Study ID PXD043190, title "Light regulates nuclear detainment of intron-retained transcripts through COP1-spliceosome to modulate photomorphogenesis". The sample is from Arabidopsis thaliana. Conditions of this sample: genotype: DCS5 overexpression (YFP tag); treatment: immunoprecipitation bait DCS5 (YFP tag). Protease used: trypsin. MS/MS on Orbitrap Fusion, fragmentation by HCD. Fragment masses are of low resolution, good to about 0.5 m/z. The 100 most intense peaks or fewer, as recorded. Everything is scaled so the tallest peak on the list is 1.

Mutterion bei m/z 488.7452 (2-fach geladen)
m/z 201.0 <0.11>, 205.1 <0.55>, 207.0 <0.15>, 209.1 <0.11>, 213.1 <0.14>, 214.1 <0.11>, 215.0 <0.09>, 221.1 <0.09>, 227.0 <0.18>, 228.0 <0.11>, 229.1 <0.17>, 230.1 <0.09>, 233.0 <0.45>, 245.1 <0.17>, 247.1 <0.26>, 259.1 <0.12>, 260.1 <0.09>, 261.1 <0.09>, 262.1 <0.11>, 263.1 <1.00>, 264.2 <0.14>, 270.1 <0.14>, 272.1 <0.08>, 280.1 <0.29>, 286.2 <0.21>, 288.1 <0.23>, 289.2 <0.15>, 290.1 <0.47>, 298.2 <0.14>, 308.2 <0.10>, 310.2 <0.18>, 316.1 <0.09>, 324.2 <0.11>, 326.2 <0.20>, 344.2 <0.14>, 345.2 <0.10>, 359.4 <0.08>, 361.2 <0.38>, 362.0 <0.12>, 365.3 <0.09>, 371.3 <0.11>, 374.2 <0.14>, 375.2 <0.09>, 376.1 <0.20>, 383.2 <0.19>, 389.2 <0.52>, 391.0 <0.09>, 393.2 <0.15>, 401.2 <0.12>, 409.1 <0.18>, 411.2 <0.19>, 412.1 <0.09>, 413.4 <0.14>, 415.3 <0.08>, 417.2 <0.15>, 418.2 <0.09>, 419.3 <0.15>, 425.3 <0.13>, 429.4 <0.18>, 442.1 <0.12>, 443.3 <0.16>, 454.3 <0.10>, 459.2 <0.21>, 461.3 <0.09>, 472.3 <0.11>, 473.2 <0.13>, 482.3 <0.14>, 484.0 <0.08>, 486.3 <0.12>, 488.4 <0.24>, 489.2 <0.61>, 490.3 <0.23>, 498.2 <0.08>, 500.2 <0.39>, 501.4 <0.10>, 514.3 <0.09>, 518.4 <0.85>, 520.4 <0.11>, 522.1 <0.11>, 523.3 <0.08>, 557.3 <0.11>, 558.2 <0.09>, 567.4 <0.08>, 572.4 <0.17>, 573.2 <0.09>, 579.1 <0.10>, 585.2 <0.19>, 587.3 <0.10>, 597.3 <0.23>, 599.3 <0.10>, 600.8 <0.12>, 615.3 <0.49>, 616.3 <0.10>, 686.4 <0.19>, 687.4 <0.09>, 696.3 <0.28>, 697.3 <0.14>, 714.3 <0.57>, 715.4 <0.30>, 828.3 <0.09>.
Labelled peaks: 205.1 a2, 233.0 b2, 245.1 y2-H2O, 262.1 a3, 263.1 y2, 290.1 b3, 344.2 y3-H2O, 389.2 b4, 459.2 y4, 500.2 b5-H2O, 501.4 b5-H2O isotope, 518.4 b5, 615.3 b6, 616.3 b6 isotope, 696.3 b7-H2O, 697.3 b7-H2O isotope, 714.3 b7, 715.4 b7 isotope
Likeliest peptide: TMGVEPVIM, probability 0.99
Theoretical neutral mass: 975.4769 Da
Precursor mass error: -1.1 ppm
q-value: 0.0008
Order not shown by the fragments: T1-M2, I8-M9